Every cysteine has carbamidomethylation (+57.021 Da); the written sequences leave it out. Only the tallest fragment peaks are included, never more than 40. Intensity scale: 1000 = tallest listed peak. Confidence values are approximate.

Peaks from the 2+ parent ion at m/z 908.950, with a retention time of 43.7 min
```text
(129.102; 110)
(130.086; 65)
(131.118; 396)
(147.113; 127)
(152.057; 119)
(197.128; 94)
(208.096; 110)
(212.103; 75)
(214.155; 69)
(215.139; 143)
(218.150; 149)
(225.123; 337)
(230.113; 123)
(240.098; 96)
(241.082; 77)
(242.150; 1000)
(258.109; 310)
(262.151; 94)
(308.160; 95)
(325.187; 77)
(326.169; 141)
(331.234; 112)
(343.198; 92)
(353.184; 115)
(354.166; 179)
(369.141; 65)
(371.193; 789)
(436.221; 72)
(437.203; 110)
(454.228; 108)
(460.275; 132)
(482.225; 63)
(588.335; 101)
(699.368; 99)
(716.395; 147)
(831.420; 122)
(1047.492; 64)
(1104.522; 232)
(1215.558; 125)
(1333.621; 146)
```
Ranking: {"LQELTQGSEDQQELAK": "99%"}
Modifications: none | Formula: C75H125N21O31 | Calculated mass: 1815.8850 Da | Matched intensity: 77% | Backbone bonds with an ion: 12 of 15 | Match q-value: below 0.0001 | Protein: Signal peptidase I (lepB, B4F048) | Position in protein: 38-53 | Organism: Proteus mirabilis | Residues whose order the peaks leave open: L1-Q2, T5-Q6, S8-E9
Fragment matches: 129.102 y1-H2O+, 130.086 y1-NH3+, 147.113 y1+, 197.128 int LT-H2O, 212.103 int TQ-H2O, 214.155 a2+, 215.139 int LT, 218.150 y2+, 225.123 b2-NH3+, 230.113 int TQ, 240.098 int QE-H2O, 242.150 b2+, 258.109 int QE, 331.234 y3+, 343.198 a3+, 353.184 b3-H2O+, 354.166 b3-NH3+, 371.193 b3+, 460.275 y4+, 588.335 y5+, 699.368 y6-NH3+, 716.395 y6+, 831.420 y7+, 1047.492 y9+, 1104.522 y10+, 1215.558 y11-NH3+, 1333.621 y12+

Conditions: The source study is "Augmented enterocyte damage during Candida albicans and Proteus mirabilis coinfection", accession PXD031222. The study covers Candida albicans and Proteus mirabilis HI4320. Recorded for this sample: strain: HI4320; medium: KBM cell culture medium; treatment: none (unconditioned medium); time: 5 h. The proteins had been digested by trypsin. Instrument used: Q Exactive HF.